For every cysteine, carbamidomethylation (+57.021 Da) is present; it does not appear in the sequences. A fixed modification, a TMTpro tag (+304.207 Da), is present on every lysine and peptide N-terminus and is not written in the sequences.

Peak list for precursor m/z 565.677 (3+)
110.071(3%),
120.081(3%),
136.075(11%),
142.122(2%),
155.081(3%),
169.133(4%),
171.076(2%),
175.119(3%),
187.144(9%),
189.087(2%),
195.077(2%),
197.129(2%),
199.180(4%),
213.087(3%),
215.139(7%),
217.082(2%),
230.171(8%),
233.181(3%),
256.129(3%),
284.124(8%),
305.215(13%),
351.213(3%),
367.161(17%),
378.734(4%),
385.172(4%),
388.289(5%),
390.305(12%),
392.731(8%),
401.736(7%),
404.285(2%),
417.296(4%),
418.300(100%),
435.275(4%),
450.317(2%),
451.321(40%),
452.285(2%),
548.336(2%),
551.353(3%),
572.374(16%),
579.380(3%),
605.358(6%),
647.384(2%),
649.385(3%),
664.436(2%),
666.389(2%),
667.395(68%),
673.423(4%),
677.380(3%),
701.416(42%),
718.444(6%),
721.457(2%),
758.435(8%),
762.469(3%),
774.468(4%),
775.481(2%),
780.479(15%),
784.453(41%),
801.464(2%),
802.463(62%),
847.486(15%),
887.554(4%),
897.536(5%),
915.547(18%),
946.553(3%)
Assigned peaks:
451.321: y1 +K
667.395: y3 +TD
780.479: y4 +I
418.300: b1 +L
572.374: b3 +PG
701.416: b4 +E
802.463: b5 +T
915.547: b6 +L
548.336: y2-H2O
649.385: y3-H2O
762.469: y4-H2O
784.453: b5-H2O
897.536: b6-H2O
390.305: a1
673.423: a4
774.468: a5
887.554: a6
155.081: internal-PG
187.144: internal-TL-CO
189.087: internal-TD-CO
197.129: internal-TL-H2O
215.139: internal-TL
217.082: internal-TD
284.124: internal-PGE
385.172: internal-PGET
305.215: intact tag
Ranking:
1) LPGETLITDK [99%]
Mods: only the fixed ones
Theoretical neutral mass: 1694.0111 Da
Matched intensity: 75%
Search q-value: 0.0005
From protein: Myotubularin (MTM1, Q13496)
Position in protein: 38-47
Organism: Homo sapiens
Observed mass: 1694.009 Da

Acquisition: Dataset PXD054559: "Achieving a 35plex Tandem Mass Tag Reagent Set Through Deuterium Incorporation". Organism of origin: Homo sapiens. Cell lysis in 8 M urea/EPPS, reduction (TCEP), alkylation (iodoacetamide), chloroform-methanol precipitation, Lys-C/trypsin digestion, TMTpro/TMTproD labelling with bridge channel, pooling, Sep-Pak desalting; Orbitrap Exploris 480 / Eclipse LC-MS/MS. The sample: material: cells. Enzyme: trypsin. Spectra were acquired by HCD fragmentation.